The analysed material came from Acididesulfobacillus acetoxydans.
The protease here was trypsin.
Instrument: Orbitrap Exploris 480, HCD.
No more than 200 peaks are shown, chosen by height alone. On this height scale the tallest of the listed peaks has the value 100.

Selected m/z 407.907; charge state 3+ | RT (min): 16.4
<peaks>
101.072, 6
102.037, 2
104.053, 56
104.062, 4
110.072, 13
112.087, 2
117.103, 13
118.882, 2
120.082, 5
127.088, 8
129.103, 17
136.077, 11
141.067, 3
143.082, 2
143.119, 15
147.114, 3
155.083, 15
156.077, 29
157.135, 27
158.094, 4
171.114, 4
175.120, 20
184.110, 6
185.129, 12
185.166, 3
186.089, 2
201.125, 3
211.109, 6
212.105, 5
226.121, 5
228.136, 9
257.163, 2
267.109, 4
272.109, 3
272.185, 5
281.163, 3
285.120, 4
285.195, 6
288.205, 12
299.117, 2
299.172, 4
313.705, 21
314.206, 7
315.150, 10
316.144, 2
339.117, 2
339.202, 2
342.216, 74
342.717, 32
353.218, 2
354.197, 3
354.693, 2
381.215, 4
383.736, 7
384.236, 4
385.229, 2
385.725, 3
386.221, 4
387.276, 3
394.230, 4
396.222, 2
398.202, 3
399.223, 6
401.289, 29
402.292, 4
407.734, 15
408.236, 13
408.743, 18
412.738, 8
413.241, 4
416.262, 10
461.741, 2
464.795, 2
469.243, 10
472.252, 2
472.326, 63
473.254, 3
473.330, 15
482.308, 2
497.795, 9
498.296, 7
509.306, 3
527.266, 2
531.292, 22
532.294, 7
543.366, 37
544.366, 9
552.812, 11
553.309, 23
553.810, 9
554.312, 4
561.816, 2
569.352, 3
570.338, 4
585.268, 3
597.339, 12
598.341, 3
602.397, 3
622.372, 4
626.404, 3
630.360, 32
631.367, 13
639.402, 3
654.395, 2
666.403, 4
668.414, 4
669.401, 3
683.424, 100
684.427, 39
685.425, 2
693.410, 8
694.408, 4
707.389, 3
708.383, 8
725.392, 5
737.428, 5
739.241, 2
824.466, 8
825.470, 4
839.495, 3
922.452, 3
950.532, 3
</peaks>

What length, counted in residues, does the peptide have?
Number of residues: 11.

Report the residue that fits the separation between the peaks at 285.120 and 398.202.
The gap amounts to 113.082; the matching residue is leucine or isoleucine (L/I) at residue mass 113.084.

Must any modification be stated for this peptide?
None to report.

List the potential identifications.
VQGIVQKALEH - 99%

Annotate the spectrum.
156.077: y1, 285.120: y2, 398.202: y3, 469.243: y4, 597.339: y5, 299.172: y5 2+, 725.392: y6, 824.466: y7, 412.738: y7 2+, 497.795: y9 2+, 561.816: y10 2+, 228.136: b2, 267.109: y2-H2O, 226.121: y4-H2O 2+, 707.389: y6-H2O, 708.383: y6-NH3, 354.197: y6-H2O 2+, 354.693: y6-NH3 2+, 552.812: y10-H2O 2+, 553.309: y10-NH3 2+, 211.109: b2-NH3, 381.215: b4-NH3, 257.163: a3, 101.072: Imm-Q, 110.072: Imm-H, 413.241: y7 2+ 13C, 498.296: y9 2+ 13C, 553.810: y10-NH3 2+ 13C, 554.312: y10-NH3 2+ 13C2, 598.341: y5 13C, 825.470: y7 13C

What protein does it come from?
Proline--tRNA ligase (proS, A0A8S0WQD2), residues 564 to 574.

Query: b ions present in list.
b2.